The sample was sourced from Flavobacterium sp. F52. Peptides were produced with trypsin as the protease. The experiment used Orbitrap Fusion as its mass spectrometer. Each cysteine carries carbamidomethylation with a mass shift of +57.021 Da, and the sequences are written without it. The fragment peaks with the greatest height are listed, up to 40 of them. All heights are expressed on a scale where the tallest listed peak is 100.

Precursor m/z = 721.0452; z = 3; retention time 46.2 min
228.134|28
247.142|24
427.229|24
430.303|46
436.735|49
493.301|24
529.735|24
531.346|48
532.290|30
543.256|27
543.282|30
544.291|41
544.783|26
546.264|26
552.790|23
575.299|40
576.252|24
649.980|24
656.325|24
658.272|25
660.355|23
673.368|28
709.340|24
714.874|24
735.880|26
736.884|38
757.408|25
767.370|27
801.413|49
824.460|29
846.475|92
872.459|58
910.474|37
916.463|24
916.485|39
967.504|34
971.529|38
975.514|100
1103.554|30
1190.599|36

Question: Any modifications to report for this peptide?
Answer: The answer is no.

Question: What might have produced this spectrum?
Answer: AAAVNFVQAVSQEWETLGIK (0.99)

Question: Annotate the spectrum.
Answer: 430.303 [y4], 531.346 [y5], 846.475 [y7], 975.514 [y8], 1103.554 [y9], 1190.599 [y10], 427.229 [b5], 673.368 [b7], 801.413 [b8], 872.459 [b9], 971.529 [b10], 543.282 [y9-H2O(2+)], 735.880 [y13-H2O(2+)], 916.463 [y16-NH3(2+)], 228.134 [int(VQ)], 247.142 [int(FV)]